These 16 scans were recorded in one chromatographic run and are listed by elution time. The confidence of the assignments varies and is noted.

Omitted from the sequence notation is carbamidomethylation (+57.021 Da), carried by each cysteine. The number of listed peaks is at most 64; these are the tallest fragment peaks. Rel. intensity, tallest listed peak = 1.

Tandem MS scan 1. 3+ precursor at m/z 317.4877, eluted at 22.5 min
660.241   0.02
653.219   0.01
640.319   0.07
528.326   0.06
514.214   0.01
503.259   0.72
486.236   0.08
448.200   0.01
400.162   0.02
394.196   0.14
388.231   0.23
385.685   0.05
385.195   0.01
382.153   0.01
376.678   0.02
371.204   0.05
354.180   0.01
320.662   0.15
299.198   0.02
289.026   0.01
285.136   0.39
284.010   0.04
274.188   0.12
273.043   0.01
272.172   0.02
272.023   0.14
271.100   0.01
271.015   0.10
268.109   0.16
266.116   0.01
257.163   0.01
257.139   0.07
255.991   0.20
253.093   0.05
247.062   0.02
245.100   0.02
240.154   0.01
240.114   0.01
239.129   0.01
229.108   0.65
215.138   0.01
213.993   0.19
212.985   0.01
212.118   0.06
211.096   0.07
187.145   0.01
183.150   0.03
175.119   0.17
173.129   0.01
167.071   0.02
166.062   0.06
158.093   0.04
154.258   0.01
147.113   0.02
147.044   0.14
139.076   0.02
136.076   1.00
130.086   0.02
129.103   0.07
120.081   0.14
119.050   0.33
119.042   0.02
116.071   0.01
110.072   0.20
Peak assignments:
175.119,y1 +R
274.188,y2 +V
388.231,y3 +N
503.259,y4 +D
640.319,y5 +H
320.662,y5^2
394.196,y6^2 +F
448.200,b3 +YFH
158.093,y1-17
257.163,y2-17
371.204,y3-17
486.236,y4-17
385.195,y6-18^2
385.685,y6-17^2
660.241,b5-17
253.093,int HD
257.139,int FH-28
285.136,int FH
400.162,int FHD
110.072,immonium H
120.081,immonium F
136.076,immonium Y
Match: YFHDNVR (confident)
Modifications: none | Formula: C43H59N13O12 | Precursor mass error: +0.7 ppm | Backbone bonds with an ion: 6 of 6

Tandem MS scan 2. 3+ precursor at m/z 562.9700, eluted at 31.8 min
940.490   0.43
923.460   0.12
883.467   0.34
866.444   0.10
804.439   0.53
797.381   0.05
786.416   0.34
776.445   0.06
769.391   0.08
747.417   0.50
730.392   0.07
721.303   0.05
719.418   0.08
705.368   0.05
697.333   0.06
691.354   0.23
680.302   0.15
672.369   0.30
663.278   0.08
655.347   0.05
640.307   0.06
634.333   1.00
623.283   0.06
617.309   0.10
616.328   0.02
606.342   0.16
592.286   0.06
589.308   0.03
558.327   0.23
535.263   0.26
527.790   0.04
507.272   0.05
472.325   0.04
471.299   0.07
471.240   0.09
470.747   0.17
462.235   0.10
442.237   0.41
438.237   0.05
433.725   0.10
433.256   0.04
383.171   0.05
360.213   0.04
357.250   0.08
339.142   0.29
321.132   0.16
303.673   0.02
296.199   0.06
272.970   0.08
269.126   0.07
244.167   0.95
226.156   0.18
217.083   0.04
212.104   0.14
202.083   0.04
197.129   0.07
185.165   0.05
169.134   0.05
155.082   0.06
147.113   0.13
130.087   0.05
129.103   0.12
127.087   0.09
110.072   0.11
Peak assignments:
147.113,y1 +K
244.167,y2 +P
357.250,y3 +L
471.299,y4 +N
558.327,y5 +S
672.369,y6 +N
786.416,y7 +N
883.467,y8 +P
442.237,y8^2
940.490,y9 +G
470.747,y9^2
202.083,b2 +SN
339.142,b3 +H
535.263,b5 +PV
634.333,b6 +V
747.417,b7 +I
804.439,b8 +G
129.103,y1-18
130.087,y1-17
226.156,y2-18
655.347,y6-17
769.391,y7-17
866.444,y8-17
433.725,y8-17^2
923.460,y9-17
462.235,y9-17^2
321.132,b3-18
616.328,b6-18
617.309,b6-17
730.392,b7-17
507.272,a5
606.342,a6
719.418,a7
776.445,a8
127.087,int GP-28
155.082,int GP
169.134,int PV-28
197.129,int PV
212.104,int PN
269.126,int GPN
296.199,int PVV
383.171,int GPNN
433.256,int HPVV
640.307,int PNNSNL
110.072,immonium H
Match: SNHPVVIGPNNSNLPK (confident)
Modifications: none | Formula: C73H119N23O23 | Precursor mass error: +1.9 ppm | Backbone bonds with an ion: 13 of 15

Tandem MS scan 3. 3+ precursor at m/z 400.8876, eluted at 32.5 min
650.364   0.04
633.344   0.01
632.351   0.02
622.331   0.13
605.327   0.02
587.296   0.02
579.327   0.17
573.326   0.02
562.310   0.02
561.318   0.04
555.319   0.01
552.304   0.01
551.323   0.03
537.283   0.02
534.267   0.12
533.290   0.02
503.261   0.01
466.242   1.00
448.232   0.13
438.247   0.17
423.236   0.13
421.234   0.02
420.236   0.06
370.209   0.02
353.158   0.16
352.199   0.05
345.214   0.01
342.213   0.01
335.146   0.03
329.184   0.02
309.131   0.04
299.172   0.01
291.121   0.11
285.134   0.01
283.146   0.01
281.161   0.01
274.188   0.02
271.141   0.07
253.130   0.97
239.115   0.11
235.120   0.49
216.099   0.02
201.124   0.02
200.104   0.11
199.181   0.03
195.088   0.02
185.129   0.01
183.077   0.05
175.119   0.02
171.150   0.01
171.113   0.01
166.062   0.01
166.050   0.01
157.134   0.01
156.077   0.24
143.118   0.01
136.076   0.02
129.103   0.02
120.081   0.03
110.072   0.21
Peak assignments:
156.077,y1 +H
253.130,y2 +P
352.199,y3 +V
423.236,y4 +A
622.331,y6 +AQ
239.115,b2 +HT
353.158,b3 +N
466.242,b4 +I
579.327,b5 +I
650.364,b6 +A
235.120,y2-18
534.267,y5-17
335.146,b3-18
448.232,b4-18
561.318,b5-18
281.161,b5-18^2
632.351,b6-18
438.247,a4
143.118,int AV-28
157.134,int IA-28
171.113,int AV
185.129,int IA
200.104,int AQ
216.099,int TN
271.141,int AQA
299.172,int QAV
329.184,int TNI
370.209,int AQAV
110.072,immonium H
Match: HTNIIAQAVPH (confident)
Modifications: none | Formula: C53H85N17O15 | Precursor mass error: -0.1 ppm | Backbone bonds with an ion: 9 of 10

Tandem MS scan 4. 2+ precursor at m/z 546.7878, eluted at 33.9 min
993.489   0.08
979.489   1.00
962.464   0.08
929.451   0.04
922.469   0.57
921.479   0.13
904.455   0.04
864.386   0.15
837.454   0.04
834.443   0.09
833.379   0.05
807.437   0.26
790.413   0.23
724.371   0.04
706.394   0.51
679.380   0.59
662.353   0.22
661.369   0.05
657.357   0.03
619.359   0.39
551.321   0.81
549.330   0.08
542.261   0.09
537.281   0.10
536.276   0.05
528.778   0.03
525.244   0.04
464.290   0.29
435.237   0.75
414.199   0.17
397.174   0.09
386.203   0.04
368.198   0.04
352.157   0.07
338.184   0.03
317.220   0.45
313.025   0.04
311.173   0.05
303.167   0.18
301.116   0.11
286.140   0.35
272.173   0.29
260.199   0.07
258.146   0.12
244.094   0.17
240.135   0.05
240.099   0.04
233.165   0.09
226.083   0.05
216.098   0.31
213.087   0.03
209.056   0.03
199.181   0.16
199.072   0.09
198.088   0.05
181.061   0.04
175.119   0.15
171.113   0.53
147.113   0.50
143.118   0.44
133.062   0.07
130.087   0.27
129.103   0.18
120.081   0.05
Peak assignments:
147.113,y1 +K
260.199,y2 +I
317.220,y3 +G
464.290,y4 +F
551.321,y5 +S
679.380,y6 +Q
807.437,y7 +Q
922.469,y8 +D
979.489,y9 +G
171.113,b2 +LG
286.140,b3 +D
414.199,b4 +Q
542.261,b5 +Q
833.379,b8 +SFG
129.103,y1-18
130.087,y1-17
661.369,y6-18
662.353,y6-17
790.413,y7-17
904.455,y8-18
962.464,y9-17
397.174,b4-17
929.451,b9-17
143.118,a2
258.146,a3
386.203,a4
198.088,int QS-18
216.098,int QS
244.094,int DQ
301.116,int GDQ
120.081,immonium F
Match: LGDQQSFGIK (confident)
Modifications: none | Formula: C48H77N13O16 | Precursor mass error: -0.1 ppm | Backbone bonds with an ion: 9 of 9

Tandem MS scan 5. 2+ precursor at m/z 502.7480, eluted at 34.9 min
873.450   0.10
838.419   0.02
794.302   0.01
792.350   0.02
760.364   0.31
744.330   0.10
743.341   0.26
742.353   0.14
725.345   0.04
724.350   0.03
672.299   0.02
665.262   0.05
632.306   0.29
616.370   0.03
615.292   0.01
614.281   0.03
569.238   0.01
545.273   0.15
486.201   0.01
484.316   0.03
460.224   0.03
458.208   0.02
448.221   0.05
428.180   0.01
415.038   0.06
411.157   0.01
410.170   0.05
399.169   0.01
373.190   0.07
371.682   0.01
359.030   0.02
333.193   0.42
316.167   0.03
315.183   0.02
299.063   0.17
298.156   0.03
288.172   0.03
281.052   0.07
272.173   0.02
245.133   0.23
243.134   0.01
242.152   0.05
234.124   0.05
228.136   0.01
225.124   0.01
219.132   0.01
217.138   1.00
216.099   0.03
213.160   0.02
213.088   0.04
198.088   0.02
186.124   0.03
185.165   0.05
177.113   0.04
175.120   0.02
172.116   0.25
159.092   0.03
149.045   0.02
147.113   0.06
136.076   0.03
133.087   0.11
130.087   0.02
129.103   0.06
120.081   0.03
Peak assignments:
147.113,y1 +K
333.193,y2 +W
448.221,y3 +D
545.273,y4 +P
632.306,y5 +S
760.364,y6 +Q
873.450,y7 +L
245.133,b2 +ML
373.190,b3 +Q
460.224,b4 +S
672.299,b6 +PD
129.103,y1-18
130.087,y1-17
315.183,y2-18
316.167,y2-17
742.353,y6-18
743.341,y6-17
371.682,y6-18^2
217.138,a2
198.088,int QS-18
213.088,int PD
216.099,int QS
242.152,int LQ
399.169,int PDW
428.180,int QSPD
486.201,int SPDW
159.092,immonium W
Match: MLQSPDWK (confident)
Modifications: none | Formula: C45H69N11O13S | Precursor mass error: +1.7 ppm | Backbone bonds with an ion: 7 of 7

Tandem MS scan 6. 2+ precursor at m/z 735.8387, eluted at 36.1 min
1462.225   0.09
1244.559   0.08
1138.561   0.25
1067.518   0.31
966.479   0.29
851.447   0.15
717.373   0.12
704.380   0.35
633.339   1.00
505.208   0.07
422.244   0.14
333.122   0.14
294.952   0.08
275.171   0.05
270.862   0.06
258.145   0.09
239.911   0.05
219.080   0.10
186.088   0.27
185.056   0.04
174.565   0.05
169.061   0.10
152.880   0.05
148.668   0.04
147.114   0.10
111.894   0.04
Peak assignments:
147.114,y1 +K
275.171,y2 +Q
422.244,y3 +F
633.339,y5 +PN
704.380,y6 +A
851.447,y7 +F
966.479,y8 +D
1067.518,y9 +T
1138.561,y10 +A
186.088,b2 +GQ
333.122,b3 +M[+15.9949]
505.208,b5 +AT
258.145,y2-17
169.061,b2-17
219.080,int M[+15.9949]A
Match: GQM[+15.9949]ATDFAPNFQK (confident)
Modifications: oxidation on M3 | Formula: C64H95N17O21S | Precursor mass error: +1.3 ppm | Backbone bonds with an ion: 10 of 12

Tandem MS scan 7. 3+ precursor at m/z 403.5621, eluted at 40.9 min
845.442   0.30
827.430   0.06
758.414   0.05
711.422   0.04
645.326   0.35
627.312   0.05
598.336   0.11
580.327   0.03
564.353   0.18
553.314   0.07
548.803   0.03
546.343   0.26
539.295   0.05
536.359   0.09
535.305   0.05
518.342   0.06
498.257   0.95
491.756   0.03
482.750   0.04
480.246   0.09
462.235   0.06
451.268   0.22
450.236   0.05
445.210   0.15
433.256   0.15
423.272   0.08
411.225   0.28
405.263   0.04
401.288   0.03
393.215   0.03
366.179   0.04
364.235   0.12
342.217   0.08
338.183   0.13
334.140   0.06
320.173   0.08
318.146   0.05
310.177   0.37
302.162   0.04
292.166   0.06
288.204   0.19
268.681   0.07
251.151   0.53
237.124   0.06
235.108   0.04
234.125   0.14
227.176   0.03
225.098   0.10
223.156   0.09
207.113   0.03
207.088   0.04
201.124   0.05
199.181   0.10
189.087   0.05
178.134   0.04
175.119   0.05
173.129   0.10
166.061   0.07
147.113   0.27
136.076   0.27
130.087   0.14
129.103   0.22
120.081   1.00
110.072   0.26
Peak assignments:
147.113,y1 +K
310.177,y2 +Y
411.225,y3 +T
498.257,y4 +S
645.326,y5 +F
758.414,y6 +L
845.442,y7 +S
491.756,y8^2 +H
227.176,b2 +IL
364.235,b3 +H
451.268,b4 +S
564.353,b5 +L
711.422,b6 +F
129.103,y1-18
130.087,y1-17
292.166,y2-18
393.215,y3-18
480.246,y4-18
627.312,y5-18
827.430,y7-18
482.750,y8-18^2
539.295,y9-18^2
433.256,b4-18
546.343,b5-18
199.181,a2
423.272,a4
536.359,a5
173.129,int SL-28
189.087,int ST
201.124,int SL
207.088,int HS-18
207.113,int FS-28
223.156,int LH-28
225.098,int HS
235.108,int FS
251.151,int LH
320.173,int LHS-18
338.183,int LHS
110.072,immonium H
120.081,immonium F
136.076,immonium Y
Match: ILHSLFSTYK (confident)
Modifications: none | Formula: C58H89N13O15 | Precursor mass error: +3.6 ppm | Backbone bonds with an ion: 8 of 9

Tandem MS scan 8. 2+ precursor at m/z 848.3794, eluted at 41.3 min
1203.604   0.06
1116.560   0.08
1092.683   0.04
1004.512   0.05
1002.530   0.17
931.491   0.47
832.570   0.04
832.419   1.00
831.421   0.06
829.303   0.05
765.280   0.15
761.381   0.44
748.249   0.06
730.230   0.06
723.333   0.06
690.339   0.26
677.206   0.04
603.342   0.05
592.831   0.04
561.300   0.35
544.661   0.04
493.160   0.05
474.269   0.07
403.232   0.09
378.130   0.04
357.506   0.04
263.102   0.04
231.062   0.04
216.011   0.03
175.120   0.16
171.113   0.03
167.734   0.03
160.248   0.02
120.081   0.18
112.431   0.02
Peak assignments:
175.120,y1 +R
403.232,y3 +LD
474.269,y4 +A
561.300,y5 +S
690.339,y6 +E
761.381,y7 +A
832.419,y8 +A
931.491,y9 +V
1002.530,y10 +A
1116.560,y11 +N
1203.604,y12 +S
231.062,b2 +DD
378.130,b3 +F
493.160,b4 +D
765.280,b7 +SNA
677.206,b6-17
748.249,b7-17
171.113,int AV
263.102,int DF
120.081,immonium F
Match: DDFDSNAVAAESALDR (confident)
Modifications: none | Formula: C69H106N20O30 | Precursor mass error: +3.5 ppm | Backbone bonds with an ion: 13 of 15

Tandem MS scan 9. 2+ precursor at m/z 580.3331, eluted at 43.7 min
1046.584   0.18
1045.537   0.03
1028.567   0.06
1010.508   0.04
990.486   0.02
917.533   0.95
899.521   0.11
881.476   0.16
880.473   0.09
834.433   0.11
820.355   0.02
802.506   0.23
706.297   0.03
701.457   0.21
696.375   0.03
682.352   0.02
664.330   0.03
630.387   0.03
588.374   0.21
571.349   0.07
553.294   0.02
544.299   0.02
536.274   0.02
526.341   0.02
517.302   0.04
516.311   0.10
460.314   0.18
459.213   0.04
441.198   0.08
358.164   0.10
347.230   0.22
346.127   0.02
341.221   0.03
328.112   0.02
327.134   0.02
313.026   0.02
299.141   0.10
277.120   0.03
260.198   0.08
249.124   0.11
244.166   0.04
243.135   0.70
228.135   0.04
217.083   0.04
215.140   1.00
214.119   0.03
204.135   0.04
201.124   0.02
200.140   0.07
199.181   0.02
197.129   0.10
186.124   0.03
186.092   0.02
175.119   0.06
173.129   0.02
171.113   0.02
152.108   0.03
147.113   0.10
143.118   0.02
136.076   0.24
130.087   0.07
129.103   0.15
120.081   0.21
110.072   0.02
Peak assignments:
147.113,y1 +K
260.198,y2 +L
347.230,y3 +S
460.314,y4 +L
588.374,y5 +Q
701.457,y6 +L
802.506,y7 +T
917.533,y8 +D
1046.584,y9 +E
243.135,b2 +LE
358.164,b3 +D
459.213,b4 +T
129.103,y1-18
130.087,y1-17
571.349,y5-17
899.521,y8-18
1028.567,y9-18
441.198,b4-18
215.140,a2
173.129,int LS-28
201.124,int LS
217.083,int DT
328.112,int EDT-18
346.127,int EDT
Match: LEDTLQLSLK (confident)
Modifications: none | Formula: C51H90N12O18 | Precursor mass error: +1.8 ppm | Backbone bonds with an ion: 9 of 9

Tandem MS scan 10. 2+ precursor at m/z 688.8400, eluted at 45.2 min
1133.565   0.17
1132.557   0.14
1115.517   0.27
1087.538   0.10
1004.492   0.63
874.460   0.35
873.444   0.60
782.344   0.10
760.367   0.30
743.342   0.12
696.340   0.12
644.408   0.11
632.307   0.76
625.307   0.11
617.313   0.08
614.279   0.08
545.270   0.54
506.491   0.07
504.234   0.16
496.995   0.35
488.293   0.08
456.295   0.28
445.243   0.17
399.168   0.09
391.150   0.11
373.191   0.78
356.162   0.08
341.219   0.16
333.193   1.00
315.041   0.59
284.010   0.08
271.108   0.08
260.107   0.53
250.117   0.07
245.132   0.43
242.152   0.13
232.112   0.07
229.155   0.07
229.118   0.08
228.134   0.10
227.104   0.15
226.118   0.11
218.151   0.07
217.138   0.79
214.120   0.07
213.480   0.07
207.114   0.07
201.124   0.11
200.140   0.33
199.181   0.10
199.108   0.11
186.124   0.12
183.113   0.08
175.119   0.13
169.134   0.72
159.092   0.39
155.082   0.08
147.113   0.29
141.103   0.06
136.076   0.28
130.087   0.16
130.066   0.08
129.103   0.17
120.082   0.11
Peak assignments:
147.113,y1 +K
333.193,y2 +W
545.270,y4 +PD
632.307,y5 +S
760.367,y6 +Q
873.444,y7 +L
1004.492,y8 +M
1132.557,y9 +Q
245.132,b2 +IM
373.191,b3 +Q
504.234,b4 +M
617.313,b5 +L
129.103,y1-18
130.087,y1-17
743.342,y6-17
1115.517,y9-17
356.162,b3-17
217.138,a2
232.112,int MQ-28
242.152,int LQ
260.107,int MQ
391.150,int MQM
399.168,int PDW
159.092,immonium W
1133.565,y9 13C
Match: IMQMLQSPDWK (confident)
Modifications: none | Formula: C61H97N15O17S2 | Precursor mass error: +1.9 ppm | Backbone bonds with an ion: 8 of 10

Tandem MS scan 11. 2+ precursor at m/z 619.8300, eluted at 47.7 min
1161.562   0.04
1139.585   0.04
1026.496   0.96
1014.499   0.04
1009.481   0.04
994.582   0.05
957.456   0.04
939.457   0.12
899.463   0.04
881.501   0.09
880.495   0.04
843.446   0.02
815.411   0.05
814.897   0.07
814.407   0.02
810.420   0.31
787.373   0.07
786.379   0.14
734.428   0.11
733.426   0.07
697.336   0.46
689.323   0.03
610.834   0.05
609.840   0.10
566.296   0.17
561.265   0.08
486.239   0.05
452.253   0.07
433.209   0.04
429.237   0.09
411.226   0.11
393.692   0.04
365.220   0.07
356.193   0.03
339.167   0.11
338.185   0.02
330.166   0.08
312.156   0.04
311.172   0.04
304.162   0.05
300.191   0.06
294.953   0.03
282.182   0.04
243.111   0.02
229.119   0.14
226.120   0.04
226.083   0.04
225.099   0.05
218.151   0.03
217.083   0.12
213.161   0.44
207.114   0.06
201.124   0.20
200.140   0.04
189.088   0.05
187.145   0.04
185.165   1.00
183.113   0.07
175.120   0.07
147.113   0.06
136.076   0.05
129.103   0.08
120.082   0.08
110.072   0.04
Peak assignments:
147.113,y1 +K
218.151,y2 +A
365.220,y3 +F
452.253,y4 +S
566.296,y5 +N
697.336,y6 +M
810.420,y7 +I
939.457,y8 +E
1026.496,y9 +S
1139.585,y10 +L
213.161,b2 +VL
300.191,b3 +S
429.237,b4 +E
129.103,y1-18
200.140,y2-18
201.124,y2-17
1009.481,y9-17
282.182,b3-18
411.226,b4-18
185.165,a2
189.088,int SE-28
217.083,int SE
312.156,int LSE-18
330.166,int LSE
120.082,immonium F
Match: VLSEIMNSFAK (confident)
Modifications: none | Formula: C55H91N13O17S | Precursor mass error: +6.3 ppm | Backbone bonds with an ion: 10 of 10

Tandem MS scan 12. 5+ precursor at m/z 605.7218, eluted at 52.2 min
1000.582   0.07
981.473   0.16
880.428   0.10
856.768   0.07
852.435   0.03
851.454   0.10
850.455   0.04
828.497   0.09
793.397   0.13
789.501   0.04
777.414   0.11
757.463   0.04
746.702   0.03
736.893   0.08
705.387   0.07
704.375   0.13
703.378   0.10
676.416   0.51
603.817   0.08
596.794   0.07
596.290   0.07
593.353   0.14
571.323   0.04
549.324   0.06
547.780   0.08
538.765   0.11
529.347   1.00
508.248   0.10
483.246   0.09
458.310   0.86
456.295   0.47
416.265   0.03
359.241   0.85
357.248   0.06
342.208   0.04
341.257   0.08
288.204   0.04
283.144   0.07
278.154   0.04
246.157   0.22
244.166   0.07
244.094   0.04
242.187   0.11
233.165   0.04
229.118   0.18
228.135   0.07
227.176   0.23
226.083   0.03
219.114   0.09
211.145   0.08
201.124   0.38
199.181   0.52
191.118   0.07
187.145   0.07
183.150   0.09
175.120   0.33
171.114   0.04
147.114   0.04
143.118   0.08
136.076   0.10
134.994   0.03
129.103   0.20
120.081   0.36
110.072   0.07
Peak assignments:
175.120,y1 +R
288.204,y2 +I
359.241,y3 +A
456.295,y4 +P
593.353,y5 +H
850.455,y7 +QE
483.246,y8^2 +D
603.817,y10^2 +IQ
538.765,y9-17^2
110.072,immonium H
Match: [+42.0106]-RHDLDIIKRLLDQCIQDQEHPAIR (probable)
Modifications: acetylation on the N-terminus | Formula: C129H214N42O40S | Precursor mass error: +0.1 ppm | Backbone bonds with an ion: 8 of 23
Likely interfering peptide: LPTAADLLQIR (2+), giving b2 211.145, y3 416.265, y4 529.347, y6 757.463, y7 828.497, y9 1000.582

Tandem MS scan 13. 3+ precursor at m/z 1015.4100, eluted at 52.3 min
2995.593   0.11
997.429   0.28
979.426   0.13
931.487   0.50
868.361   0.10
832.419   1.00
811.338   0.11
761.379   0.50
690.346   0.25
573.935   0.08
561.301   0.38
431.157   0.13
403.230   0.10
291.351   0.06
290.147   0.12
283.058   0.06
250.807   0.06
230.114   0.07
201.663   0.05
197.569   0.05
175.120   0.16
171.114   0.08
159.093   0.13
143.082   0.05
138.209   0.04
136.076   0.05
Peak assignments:
175.120,y1 +R
290.147,y2 +D
403.230,y3 +L
561.301,y5 +SA
690.346,y6 +E
761.379,y7 +A
832.419,y8 +A
931.487,y9 +V
431.157,b3 +EDW
143.082,int AA
171.114,int AV
159.093,immonium W
Match: EDWVN[+0.9840]ADEMEEDDFDSNAVAAESALDR (possible); else EDWVNADEMEEDDFDSN[+0.9840]AVAAESALDR (unlikely); else EDWVNADEMEEDDFDSNAVAAESALDR as its M+1 isotope (unlikely)

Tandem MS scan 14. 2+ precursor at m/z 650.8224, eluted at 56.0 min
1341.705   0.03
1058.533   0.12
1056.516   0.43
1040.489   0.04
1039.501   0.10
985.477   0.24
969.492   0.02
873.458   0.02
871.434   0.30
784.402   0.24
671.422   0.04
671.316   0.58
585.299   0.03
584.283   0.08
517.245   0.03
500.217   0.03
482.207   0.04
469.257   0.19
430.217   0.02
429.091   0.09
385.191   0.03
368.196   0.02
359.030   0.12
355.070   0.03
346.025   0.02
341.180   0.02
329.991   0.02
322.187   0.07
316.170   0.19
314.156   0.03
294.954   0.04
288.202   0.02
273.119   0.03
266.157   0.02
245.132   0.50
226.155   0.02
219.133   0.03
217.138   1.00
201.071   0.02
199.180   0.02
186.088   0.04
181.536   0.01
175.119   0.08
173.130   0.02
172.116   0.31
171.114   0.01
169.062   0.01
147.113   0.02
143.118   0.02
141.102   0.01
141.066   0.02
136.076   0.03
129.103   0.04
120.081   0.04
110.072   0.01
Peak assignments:
175.119,y1 +R
322.187,y2 +F
469.257,y3 +F
584.283,y4 +D
671.316,y5 +S
784.402,y6 +I
871.434,y7 +S
985.477,y8 +N
1056.516,y9 +A
585.299,y10^2 +L
245.132,b2 +ML
316.170,b3 +A
430.217,b4 +N
517.245,b5 +S
500.217,b5-17
217.138,a2
186.088,int AN
273.119,int ANS
120.081,immonium F
Match: MLANSISDFFR (confident)
Modifications: none | Formula: C58H89N15O17S | Precursor mass error: +1.6 ppm | Backbone bonds with an ion: 10 of 10

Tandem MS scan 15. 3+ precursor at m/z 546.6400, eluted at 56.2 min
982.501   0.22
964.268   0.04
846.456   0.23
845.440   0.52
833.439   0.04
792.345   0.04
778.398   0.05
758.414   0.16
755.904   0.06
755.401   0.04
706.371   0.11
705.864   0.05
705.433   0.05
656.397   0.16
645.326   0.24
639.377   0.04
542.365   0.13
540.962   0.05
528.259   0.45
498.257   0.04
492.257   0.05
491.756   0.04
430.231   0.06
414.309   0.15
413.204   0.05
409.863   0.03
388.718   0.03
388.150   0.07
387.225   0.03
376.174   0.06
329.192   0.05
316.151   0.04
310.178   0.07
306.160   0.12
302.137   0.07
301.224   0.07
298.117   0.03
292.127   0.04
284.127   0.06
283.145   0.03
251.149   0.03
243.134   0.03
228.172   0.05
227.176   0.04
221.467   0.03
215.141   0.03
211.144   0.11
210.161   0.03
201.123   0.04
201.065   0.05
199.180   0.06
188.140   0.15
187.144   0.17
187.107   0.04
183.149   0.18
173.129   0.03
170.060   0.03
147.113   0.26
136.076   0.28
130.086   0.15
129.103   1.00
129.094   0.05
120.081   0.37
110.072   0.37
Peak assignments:
147.113,y1 +K
310.178,y2 +Y
498.257,y4 +ST
645.326,y5 +F
758.414,y6 +L
845.440,y7 +S
982.501,y8 +H
491.756,y8^2
705.864,y12^2
755.401,y13^2 +V
228.172,b2 +KV
430.231,b4 +SD
656.397,b6 +IL
129.103,y1-18
130.086,y1-17
210.161,b2-18
211.144,b2-17
413.204,b4-17
639.377,b6-17
388.718,b7-17^2
540.962,prec-17^3
173.129,int SL-28
187.107,int VS
199.180,int IL-28
201.123,int SL
227.176,int IL
251.149,int LH
284.127,int VSD-18
302.137,int VSD
316.151,int SDI
110.072,immonium H
120.081,immonium F
136.076,immonium Y
755.904,y13^2 13C
Match: KVSDILHSLFSTYK (probable)
Modifications: none | Formula: C76H120N18O22 | Precursor mass error: +9.6 ppm | Backbone bonds with an ion: 10 of 13

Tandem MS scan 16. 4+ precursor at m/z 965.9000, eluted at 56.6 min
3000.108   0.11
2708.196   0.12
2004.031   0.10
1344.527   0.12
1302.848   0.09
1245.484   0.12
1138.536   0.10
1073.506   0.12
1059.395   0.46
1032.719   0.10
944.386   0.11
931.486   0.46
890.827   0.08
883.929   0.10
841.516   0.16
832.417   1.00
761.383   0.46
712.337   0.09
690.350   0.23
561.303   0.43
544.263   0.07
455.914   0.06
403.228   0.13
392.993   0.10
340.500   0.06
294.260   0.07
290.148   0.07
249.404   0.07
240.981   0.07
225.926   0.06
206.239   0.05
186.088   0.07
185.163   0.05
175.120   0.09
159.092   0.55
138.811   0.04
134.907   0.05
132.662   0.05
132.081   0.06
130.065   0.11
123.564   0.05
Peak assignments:
175.120,y1 +R
290.148,y2 +D
403.228,y3 +L
561.303,y5 +SA
690.350,y6 +E
761.383,y7 +A
832.417,y8 +A
931.486,y9 +V
186.088,int NA
159.092,immonium W
Match: MVDLQDDEDWVNADEMEEDDFDSNAVAAESALDR as its M+1 isotope (possible)

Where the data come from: Sampled organism(s): Homo sapiens. The peptide ions were fragmented by HCD.